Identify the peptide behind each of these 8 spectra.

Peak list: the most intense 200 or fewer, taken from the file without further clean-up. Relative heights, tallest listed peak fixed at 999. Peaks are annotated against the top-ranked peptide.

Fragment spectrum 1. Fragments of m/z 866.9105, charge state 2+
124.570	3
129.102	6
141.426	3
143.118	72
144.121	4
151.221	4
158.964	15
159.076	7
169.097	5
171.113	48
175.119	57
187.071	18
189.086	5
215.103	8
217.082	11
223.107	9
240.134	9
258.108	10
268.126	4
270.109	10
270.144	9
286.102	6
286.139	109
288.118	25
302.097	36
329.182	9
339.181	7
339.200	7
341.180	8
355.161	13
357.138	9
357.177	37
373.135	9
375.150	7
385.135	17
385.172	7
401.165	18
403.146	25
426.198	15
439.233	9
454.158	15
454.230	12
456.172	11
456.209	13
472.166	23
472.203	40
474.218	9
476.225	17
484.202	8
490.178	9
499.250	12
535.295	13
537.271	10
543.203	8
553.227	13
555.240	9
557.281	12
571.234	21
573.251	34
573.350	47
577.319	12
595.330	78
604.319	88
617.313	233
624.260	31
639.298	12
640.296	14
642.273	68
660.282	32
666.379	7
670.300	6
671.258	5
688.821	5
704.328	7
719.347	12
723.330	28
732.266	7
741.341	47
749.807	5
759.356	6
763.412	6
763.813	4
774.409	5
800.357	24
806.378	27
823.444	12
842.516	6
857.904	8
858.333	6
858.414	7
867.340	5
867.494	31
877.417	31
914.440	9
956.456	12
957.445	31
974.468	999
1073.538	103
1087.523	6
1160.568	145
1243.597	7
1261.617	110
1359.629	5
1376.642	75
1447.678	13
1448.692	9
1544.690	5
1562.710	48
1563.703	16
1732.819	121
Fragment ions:
m/z 974.468: y8+
m/z 1160.568: y10+
m/z 1732.819: p+
m/z 1261.617: y11+
m/z 286.139: b3+
m/z 1073.538: y9+
m/z 604.319: y4+
m/z 1376.642: y12+
m/z 143.118: a2+
m/z 642.273: b7-H2O+
m/z 175.119: y1+
m/z 171.113: b2+
m/z 1562.710: y14+
m/z 741.341: b8-H2O+
m/z 472.203: b5+
m/z 357.177: b4+
m/z 302.097: int. DAD
m/z 573.251: b6+
m/z 660.282: b7+
m/z 877.417: y7+
m/z 957.445: y8-NH3+
m/z 806.378: y6+
m/z 403.146: int. DADT
m/z 288.118: int. ADT
m/z 187.071: int. DA
m/z 401.165: int. VDAD
m/z 476.225: y3+
m/z 1563.703: y14+ isotope
m/z 1447.678: y13+
m/z 956.456: y8-H2O+
m/z 499.250: int. PASDK
m/z 719.347: y5+
m/z 217.082: int. DT
m/z 270.109: int. ADT-H2O
m/z 537.271: y9++
m/z 1448.692: y13+ isotope
m/z 555.240: b6-H2O+
m/z 329.182: a4+
m/z 857.904: p-H2O++
m/z 215.103: int. VD
m/z 375.150: int. ADTS
m/z 1243.597: y11-H2O+
m/z 159.076: int. AS
m/z 759.356: b8+
m/z 1544.690: y14-H2O+
m/z 169.097: int. PA
m/z 1359.629: y12-NH3+
m/z 189.086: int. TS
m/z 688.821: y12++
m/z 144.121: a2+ isotope
m/z 268.126: b3-H2O+
Peptide matches:
1) AVDADTSVPASDKWDR - 99%
Precursor error: +0.0 ppm
Bonds covered: 13 of 15
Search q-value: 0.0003
Protein's organism: Nitrososphaera viennensis

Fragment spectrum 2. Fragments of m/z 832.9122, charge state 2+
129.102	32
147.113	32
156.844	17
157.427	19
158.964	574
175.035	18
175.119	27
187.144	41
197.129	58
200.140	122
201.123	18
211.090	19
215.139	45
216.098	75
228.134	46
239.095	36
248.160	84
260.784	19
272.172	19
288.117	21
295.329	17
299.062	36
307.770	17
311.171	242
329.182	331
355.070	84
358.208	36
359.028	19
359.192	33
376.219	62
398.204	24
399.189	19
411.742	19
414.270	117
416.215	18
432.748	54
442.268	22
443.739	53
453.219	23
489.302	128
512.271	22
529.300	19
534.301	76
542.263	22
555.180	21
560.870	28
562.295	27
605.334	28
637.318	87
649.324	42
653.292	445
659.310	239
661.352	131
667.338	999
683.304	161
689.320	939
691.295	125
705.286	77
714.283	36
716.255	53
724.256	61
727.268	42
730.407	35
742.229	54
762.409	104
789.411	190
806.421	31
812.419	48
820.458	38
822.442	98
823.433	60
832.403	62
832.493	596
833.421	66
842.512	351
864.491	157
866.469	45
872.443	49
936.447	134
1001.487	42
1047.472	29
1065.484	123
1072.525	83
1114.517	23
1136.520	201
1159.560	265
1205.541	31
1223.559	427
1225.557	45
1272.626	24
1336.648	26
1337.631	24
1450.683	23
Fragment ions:
m/z 1223.559: y12+
m/z 329.182: b3+
m/z 1159.560: y12-CH4SO+
m/z 311.171: b3-H2O+
m/z 1136.520: y11+
m/z 789.411: y8+
m/z 936.447: y9+
m/z 661.352: y6+
m/z 489.302: y4+
m/z 1065.484: y10+
m/z 414.270: a4+
m/z 248.160: y2+
m/z 1072.525: y11-CH4SO+
m/z 376.219: y3+
m/z 197.129: b2-H2O+
m/z 872.443: y9-CH4SO+
m/z 812.419: b8-CH4SO+
m/z 215.139: b2+
m/z 1001.487: y10-CH4SO+
m/z 187.144: a2+
m/z 358.208: y3-H2O+
m/z 359.192: y3-NH3+
m/z 147.113: y1+
m/z 129.102: y1-H2O+
m/z 1205.541: y12-H2O+
m/z 1047.472: y10-H2O+
m/z 1336.648: y13+
m/z 1450.683: y14+
m/z 512.271: b5-NH3+
m/z 442.268: b4+
m/z 288.117: int. SAE
m/z 529.300: b5+
m/z 416.215: int. TNIS
Peptide matches:
1) LTNISAEM[+15.9949]GAGDIQTK - 99%
Precursor error: +0.7 ppm
Bonds covered: 12 of 15
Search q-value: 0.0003
Protein's organism: Nitrososphaera viennensis

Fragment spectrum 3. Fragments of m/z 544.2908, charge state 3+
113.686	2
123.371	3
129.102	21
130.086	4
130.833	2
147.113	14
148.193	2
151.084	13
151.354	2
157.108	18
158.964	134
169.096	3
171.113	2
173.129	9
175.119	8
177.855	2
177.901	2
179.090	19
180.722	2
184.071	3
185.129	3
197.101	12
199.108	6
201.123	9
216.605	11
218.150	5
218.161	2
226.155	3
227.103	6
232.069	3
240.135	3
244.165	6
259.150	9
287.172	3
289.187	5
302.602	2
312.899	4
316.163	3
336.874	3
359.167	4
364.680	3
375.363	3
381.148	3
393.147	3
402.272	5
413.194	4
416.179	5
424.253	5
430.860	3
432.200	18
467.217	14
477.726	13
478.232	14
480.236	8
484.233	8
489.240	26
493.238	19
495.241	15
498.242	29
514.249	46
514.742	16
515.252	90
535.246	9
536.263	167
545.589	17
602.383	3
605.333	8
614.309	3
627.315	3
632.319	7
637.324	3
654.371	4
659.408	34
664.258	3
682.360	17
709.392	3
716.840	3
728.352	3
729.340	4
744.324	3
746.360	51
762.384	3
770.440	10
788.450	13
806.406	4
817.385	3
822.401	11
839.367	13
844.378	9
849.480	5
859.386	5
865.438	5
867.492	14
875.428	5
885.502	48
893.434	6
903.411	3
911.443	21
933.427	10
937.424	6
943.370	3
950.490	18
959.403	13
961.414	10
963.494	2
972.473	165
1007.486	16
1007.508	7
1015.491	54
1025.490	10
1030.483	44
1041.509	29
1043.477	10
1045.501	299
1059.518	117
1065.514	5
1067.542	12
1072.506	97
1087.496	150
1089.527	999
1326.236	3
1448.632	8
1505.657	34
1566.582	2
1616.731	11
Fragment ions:
m/z 746.360: b6+
m/z 885.502: y9+
m/z 659.408: y7+
m/z 129.102: y1-H2O+
m/z 432.200: b3+
m/z 682.360: b6-CH4SO+
m/z 147.113: y1+
m/z 478.232: b8-H2O++ isotope
m/z 867.492: y9-H2O+
m/z 477.726: b8-H2O++
m/z 788.450: y8+
m/z 216.605: b3++
m/z 770.440: y8-H2O+
m/z 201.123: y2-NH3+
m/z 632.319: b5+
m/z 289.187: y3+
m/z 218.150: y2+
m/z 402.272: y4+
m/z 130.086: y1-NH3+
m/z 729.340: b6-NH3+
m/z 364.680: b6-H2O++
m/z 602.383: y6+
m/z 614.309: b5-H2O+
m/z 728.352: b6-H2O+
Peptide matches:
1) RQM[+15.9949]ISNPEGTVIAAK - 90%
Precursor error: -0.2 ppm
Bonds covered: 10 of 14
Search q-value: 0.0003
Protein's organism: Nitrososphaera viennensis

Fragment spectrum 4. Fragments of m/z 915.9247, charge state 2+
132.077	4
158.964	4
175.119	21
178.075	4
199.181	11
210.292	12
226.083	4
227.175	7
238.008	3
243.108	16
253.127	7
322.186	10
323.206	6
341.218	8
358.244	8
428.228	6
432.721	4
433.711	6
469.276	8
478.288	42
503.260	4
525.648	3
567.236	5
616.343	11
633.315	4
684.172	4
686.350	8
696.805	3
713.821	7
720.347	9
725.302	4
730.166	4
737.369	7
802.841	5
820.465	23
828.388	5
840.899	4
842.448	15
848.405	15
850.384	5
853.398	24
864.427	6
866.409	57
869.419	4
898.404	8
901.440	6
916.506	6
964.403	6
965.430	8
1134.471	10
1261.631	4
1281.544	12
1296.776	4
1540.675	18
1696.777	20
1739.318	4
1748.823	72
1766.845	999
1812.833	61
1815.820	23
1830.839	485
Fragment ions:
m/z 1830.839: p+
m/z 866.409: y7+
m/z 478.288: y3+
m/z 175.119: y1+
m/z 1540.675: y13-CH4SO+
m/z 848.405: y7-H2O+
m/z 616.343: b5+
m/z 199.181: a2+
m/z 322.186: y2+
m/z 720.347: y6-NH3+
m/z 965.430: b8+
m/z 469.276: b4+
m/z 341.218: b3+
m/z 686.350: b6-NH3+
m/z 227.175: b2+
m/z 737.369: y6+
m/z 901.440: b8-CH4SO+
m/z 433.711: y7++
m/z 323.206: b3-H2O+
m/z 964.403: y8-NH3+
m/z 802.841: y13++
Peptide matches:
1) LLNQFSM[+15.9949]DESGDRFR - 90%
Precursor error: -1.0 ppm
Bonds covered: 9 of 14
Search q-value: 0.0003
Protein's organism: Nitrososphaera viennensis

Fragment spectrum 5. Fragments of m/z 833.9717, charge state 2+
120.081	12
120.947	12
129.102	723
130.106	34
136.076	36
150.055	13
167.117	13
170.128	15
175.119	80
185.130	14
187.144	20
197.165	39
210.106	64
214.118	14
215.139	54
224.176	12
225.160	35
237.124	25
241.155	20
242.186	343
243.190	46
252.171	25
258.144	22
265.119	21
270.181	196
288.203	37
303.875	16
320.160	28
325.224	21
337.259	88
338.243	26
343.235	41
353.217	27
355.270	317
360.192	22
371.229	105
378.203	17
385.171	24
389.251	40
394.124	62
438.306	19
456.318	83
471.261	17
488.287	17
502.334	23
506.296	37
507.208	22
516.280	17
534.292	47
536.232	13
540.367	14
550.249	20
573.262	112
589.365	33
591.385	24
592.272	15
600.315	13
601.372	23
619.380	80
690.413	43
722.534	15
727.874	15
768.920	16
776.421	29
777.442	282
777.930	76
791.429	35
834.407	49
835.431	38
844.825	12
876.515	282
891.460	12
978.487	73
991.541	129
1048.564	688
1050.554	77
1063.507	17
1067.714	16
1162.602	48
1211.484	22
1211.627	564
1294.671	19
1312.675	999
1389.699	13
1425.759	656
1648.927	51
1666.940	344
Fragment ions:
m/z 1312.675: y12+
m/z 1048.564: y10+
m/z 1425.759: y13+
m/z 1211.627: y11+
m/z 1666.940: p+
m/z 242.186: b2+
m/z 355.270: b3+
m/z 876.515: y8+
m/z 777.442: y7+
m/z 991.541: y9+
m/z 337.259: b3-H2O+
m/z 456.318: b4+
m/z 619.380: b5+
m/z 175.119: y1+
m/z 215.139: int. IT
m/z 243.190: b2+ isotope
m/z 690.413: y6+
m/z 343.235: int. KIT
m/z 389.251: y3+
m/z 288.203: y2+
m/z 506.296: int. KITY
m/z 136.076: immonium Y
m/z 225.160: b2-NH3+
m/z 791.429: b7+
m/z 589.365: y5+
m/z 338.243: b3-NH3+
m/z 237.124: int. TY-CO
m/z 591.385: a5+
m/z 502.334: y4+
m/z 601.372: b5-H2O+
m/z 360.192: int. ITY-H2O
m/z 325.224: int. KIT-H2O
m/z 265.119: int. TY
m/z 187.144: int. IT-CO
m/z 438.306: b4-H2O+
m/z 1294.671: y12-H2O+
m/z 378.203: int. ITY
m/z 768.920: y14-NH3++
m/z 224.176: b2-H2O+
Peptide matches:
1) LKITYGDVSTSITLR - 99%
Precursor error: -0.8 ppm
Bonds covered: 13 of 14
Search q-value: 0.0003
Protein's organism: Nitrososphaera viennensis

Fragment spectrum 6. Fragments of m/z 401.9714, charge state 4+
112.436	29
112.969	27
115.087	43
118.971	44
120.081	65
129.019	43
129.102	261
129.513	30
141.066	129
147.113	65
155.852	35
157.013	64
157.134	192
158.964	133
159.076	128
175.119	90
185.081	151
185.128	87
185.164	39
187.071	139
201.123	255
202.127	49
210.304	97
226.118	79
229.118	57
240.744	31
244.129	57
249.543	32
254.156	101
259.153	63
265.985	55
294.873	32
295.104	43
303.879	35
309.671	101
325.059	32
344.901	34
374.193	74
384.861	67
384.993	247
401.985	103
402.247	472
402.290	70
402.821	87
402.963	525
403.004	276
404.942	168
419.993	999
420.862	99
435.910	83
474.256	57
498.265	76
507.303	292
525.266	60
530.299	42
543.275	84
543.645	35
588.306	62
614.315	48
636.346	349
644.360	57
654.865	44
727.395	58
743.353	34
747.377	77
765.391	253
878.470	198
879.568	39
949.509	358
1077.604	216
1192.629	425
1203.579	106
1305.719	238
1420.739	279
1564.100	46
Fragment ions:
m/z 1192.629: y10+
m/z 949.509: y8+
m/z 636.346: y5+
m/z 507.303: y4+
m/z 1420.739: y12+
m/z 129.102: y1-H2O+
m/z 201.123: int. DL-CO
m/z 765.391: y6+
m/z 1305.719: y11+
m/z 1077.604: y9+
m/z 878.470: y7+
m/z 157.134: a2+
m/z 187.071: int. AD
m/z 159.076: int. AD-CO
m/z 309.671: y5-H2O++
m/z 254.156: y4++
m/z 185.128: b2+
m/z 435.910: y11+++
m/z 747.377: y6-H2O+
m/z 374.193: y6-H2O++
m/z 147.113: y1+
m/z 120.081: immonium F
m/z 588.306: y10-NH3++
m/z 727.395: b7+
m/z 229.118: int. DL
m/z 474.256: y12+++
m/z 244.129: int. DK
m/z 644.360: y11-H2O++
m/z 202.127: int. DL-CO isotope
m/z 530.299: y9-H2O++
Peptide matches:
1) LADLDKALEEGFRK - 99%
Precursor error: -0.3 ppm
Bonds covered: 10 of 13
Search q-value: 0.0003
Protein's organism: Nitrososphaera viennensis

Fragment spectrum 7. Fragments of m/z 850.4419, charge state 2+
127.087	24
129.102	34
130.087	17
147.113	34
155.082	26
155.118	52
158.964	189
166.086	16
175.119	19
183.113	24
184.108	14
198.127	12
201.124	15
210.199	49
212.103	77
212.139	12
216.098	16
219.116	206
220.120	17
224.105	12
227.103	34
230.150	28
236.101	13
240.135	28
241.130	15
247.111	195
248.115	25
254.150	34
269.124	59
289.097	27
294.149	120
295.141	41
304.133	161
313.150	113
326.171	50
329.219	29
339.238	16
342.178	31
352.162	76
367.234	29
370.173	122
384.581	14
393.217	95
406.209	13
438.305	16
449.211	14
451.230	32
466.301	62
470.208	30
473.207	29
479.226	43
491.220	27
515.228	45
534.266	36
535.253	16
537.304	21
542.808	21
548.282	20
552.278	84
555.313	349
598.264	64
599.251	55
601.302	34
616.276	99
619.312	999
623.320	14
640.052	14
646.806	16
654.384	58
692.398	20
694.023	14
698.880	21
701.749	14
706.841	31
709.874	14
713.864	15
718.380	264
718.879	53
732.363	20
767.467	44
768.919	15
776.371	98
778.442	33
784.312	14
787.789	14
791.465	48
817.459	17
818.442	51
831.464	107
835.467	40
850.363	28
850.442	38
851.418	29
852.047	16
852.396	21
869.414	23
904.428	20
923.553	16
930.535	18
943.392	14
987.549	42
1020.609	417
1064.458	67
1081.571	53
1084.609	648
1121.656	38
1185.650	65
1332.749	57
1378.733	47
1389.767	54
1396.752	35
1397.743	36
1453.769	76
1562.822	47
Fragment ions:
m/z 619.312: y5+
m/z 1084.609: y10+
m/z 1020.609: y10-CH4SO+
m/z 555.313: y5-CH4SO+
m/z 718.380: y6+
m/z 219.116: a2+
m/z 247.111: b2+
m/z 304.133: b3+
m/z 370.173: int. GPNT
m/z 294.149: y2+
m/z 313.150: int. PNT
m/z 831.464: y7+
m/z 616.276: b6+
m/z 393.217: y3+
m/z 552.278: b6-CH4SO+
m/z 212.103: int. PN
m/z 1453.769: y14+
m/z 1185.650: y11+
m/z 598.264: b6-H2O+
m/z 466.301: int. PGVIV
m/z 269.124: int. GPN
m/z 654.384: y6-CH4SO+
m/z 1332.749: y13-CH4SO+
m/z 599.251: b6-NH3+
m/z 1389.767: y14-CH4SO+
m/z 1081.571: b11+
m/z 818.442: p-CH4SO++
m/z 326.171: int. VPE
m/z 1378.733: y13-H2O+
m/z 515.228: b5+
m/z 767.467: y7-CH4SO+
m/z 987.549: y9+
m/z 295.141: int. PNT-H2O
m/z 850.442: p++
m/z 1121.656: y11-CH4SO+
m/z 1397.743: y13+ isotope
m/z 1396.752: y13+
m/z 147.113: y1+
m/z 254.150: int. VGP
m/z 129.102: y1-H2O+
m/z 601.302: y5-H2O+
m/z 227.103: int. PE
m/z 451.230: b5-CH4SO+
m/z 367.234: int. PGVI
m/z 473.207: int. PEVM[+15.9949]
m/z 329.219: y3-CH4SO+
m/z 230.150: y2-CH4SO+
m/z 240.135: b3-CH4SO+
m/z 155.082: int. GP
m/z 248.115: b2+ isotope
m/z 127.087: int. GP-CO
m/z 183.113: b2-CH4SO+
m/z 869.414: b9+
m/z 852.396: b9-NH3+
m/z 698.880: y13++
m/z 542.808: y10++
m/z 930.535: y8+
m/z 130.087: y1-NH3+
m/z 220.120: a2+ isotope
m/z 216.098: int. NT
m/z 923.553: y9-CH4SO+
m/z 184.108: int. PN-CO
Peptide matches:
1) M[+15.9949]VGPNTPGVIVPEVM[+15.9949]K - 99%
Precursor error: +0.5 ppm
Bonds covered: 12 of 15
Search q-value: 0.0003
Protein's organism: Nitrososphaera viennensis

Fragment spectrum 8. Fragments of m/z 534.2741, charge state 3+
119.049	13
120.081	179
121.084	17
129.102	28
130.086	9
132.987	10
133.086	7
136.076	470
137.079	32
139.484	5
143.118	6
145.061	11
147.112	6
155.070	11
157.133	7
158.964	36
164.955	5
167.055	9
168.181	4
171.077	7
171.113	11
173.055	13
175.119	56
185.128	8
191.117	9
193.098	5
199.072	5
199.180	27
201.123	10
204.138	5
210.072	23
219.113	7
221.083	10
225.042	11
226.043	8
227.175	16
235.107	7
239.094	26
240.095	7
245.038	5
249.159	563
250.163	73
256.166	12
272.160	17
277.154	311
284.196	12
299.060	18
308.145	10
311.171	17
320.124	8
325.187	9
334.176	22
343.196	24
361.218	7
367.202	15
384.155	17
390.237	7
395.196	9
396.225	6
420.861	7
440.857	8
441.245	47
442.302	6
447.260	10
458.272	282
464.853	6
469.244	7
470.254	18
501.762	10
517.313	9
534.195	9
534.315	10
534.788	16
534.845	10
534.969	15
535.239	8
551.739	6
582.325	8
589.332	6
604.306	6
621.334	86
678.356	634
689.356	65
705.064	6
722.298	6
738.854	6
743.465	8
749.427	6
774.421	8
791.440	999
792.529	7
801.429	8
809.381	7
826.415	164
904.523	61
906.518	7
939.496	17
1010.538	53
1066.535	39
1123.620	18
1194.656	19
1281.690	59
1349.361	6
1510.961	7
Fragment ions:
m/z 120.081: immonium F
m/z 826.415: y7+
m/z 689.356: y6+
m/z 1281.690: y12+
m/z 175.119: y1+
m/z 1010.538: y9+
m/z 1194.656: y11+
m/z 470.254: y8++
m/z 1123.620: y10+
m/z 121.084: immonium F isotope
m/z 939.496: y8+
m/z 173.055: b2+
m/z 145.061: a2+
m/z 517.313: y4+
m/z 320.124: b3+
Peptide matches:
1) DGFSAIAIHGDLTQR - 90%
Precursor error: -0.0 ppm
Bonds covered: 10 of 14
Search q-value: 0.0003
Protein's organism: Nitrososphaera viennensis

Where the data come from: Sample organism: Nitrososphaera viennensis EN76. Proteolysis: trypsin. The instrument in this experiment was Q Exactive HF. Peaks come from MaxQuant's processed lists, in which most multiply charged fragments are given as 1+.